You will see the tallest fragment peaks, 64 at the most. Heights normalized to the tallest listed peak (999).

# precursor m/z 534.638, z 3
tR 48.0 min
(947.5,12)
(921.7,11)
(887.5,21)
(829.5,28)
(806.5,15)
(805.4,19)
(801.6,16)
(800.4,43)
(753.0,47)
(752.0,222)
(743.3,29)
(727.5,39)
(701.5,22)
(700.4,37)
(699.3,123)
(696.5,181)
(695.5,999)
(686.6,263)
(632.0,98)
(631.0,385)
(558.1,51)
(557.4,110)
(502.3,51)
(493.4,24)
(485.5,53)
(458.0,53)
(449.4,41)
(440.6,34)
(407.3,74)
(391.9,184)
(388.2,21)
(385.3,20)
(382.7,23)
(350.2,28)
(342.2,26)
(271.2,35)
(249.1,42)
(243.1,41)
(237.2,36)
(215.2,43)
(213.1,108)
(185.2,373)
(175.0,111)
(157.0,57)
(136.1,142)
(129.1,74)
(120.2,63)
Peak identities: 695.5 = y_11 2+ | 631.0 = y_10 2+ | 185.2 = a_2 | 686.6 = y_11-H2O 2+ | 752.0 = y_12 2+ | 391.9 = y_6 2+ | 175.0 = y_1 | 557.4 = y_9 2+ | 213.1 = b_2 | 120.2 = immonium F | 449.4 = y_7 2+ | 271.2 = y_4 2+ | 342.2 = b_3 | 385.3 = y_3
Peptide matches: {"VIEFSEDKIRIPR": "very strong, 99%"}
Modifications: none | Elemental formula: C72H120N20O21 | Bond coverage: 9 of 12 | Protein: Tight junction-associated protein 1 (Tjap1, Q9DCD5) | Residues: 326-338 | Precursor neutral mass: 1600.892 Da | Residues the ladder does not order: S5-E6, K8-I9, I11-P12

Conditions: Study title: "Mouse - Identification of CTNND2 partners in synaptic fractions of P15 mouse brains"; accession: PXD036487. The sample derives from Mus musculus. The sample: strain: Swiss; material: brain synaptic membrane fraction; time: postnatal day 15. Proteins were proteolysed with trypsin. The instrument was Orbitrap Fusion, and the fragmentation method was HCD. Fragment tolerance: 0.5 m/z.